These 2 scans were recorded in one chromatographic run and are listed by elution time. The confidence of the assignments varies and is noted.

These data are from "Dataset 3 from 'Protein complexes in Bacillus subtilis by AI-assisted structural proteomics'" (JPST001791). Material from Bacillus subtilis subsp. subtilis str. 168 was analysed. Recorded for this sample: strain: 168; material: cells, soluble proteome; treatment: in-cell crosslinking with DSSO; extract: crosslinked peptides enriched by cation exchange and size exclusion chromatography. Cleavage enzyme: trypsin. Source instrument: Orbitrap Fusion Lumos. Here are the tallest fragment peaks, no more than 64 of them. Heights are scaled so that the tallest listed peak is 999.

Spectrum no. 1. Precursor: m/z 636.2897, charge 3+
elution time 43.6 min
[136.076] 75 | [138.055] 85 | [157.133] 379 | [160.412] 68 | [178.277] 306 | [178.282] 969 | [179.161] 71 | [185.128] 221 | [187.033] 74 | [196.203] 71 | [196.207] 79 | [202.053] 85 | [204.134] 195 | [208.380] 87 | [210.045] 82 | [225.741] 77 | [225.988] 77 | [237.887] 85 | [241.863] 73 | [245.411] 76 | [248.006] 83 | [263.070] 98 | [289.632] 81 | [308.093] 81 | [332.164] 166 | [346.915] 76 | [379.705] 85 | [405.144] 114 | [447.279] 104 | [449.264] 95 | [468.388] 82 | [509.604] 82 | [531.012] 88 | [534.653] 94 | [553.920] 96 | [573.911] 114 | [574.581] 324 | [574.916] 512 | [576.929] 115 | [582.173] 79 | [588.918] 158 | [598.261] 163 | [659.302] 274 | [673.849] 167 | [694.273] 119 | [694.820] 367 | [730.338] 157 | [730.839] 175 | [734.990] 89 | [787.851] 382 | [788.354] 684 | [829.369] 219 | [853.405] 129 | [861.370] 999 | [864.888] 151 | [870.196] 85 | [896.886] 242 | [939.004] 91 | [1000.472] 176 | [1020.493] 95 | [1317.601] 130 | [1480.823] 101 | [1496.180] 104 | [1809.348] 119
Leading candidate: no confident match

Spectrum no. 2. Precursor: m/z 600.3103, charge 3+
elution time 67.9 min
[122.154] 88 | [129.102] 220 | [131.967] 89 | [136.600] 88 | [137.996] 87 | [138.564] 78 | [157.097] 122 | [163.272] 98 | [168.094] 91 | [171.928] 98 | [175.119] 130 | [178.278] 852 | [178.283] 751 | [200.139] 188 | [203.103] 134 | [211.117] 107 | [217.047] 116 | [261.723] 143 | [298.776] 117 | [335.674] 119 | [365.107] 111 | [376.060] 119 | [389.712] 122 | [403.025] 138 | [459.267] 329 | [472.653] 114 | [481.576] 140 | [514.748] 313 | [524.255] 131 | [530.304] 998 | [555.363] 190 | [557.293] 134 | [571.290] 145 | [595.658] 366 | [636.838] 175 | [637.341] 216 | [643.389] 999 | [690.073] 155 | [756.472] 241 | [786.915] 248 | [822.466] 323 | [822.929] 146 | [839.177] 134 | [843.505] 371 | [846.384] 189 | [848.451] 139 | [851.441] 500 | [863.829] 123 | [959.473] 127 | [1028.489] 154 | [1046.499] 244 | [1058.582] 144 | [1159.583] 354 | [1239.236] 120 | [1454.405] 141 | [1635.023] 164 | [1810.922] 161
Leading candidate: not identified